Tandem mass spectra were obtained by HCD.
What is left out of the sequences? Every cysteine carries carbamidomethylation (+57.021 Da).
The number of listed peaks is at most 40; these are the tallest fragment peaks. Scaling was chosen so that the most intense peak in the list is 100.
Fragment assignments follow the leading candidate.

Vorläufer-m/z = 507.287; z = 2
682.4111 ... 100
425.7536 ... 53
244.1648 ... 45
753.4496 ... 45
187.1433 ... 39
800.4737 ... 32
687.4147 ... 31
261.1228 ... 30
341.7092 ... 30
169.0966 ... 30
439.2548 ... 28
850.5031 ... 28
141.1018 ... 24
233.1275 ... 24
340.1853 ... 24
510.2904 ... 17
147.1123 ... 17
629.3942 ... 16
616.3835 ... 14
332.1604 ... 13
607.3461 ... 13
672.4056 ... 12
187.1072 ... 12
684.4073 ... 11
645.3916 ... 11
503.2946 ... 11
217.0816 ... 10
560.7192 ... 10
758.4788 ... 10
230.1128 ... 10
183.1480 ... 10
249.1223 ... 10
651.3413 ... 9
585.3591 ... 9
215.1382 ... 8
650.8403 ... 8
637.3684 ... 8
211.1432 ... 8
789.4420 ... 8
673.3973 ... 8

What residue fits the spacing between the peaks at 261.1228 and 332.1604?
The residue mass of alanine (A) is 71.0371, which matches the gap of 71.0376.

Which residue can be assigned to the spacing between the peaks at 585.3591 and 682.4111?
That is a gap of 97.0520, so it matches proline (P) (residue mass 97.0528).

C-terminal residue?
The residue is lysine (K).

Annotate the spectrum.
mz,ion
147.1123,y1 +K
244.1648,y2 +P
585.3591,y5 +LEV
682.4111,y6 +P
341.7092,y6++
753.4496,y7 +A
850.5031,y8 +P
425.7536,y8++
261.1228,b2 +YP
332.1604,b3 +A
233.1275,a2
141.1018,int PA-CO
169.0966,int PA
183.1480,int PL-CO
211.1432,int PL
340.1853,int PLE
439.2548,int PLEV
607.3461,int PAPLEV

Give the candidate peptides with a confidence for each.
YPAPLEVPK [near certain, 99%]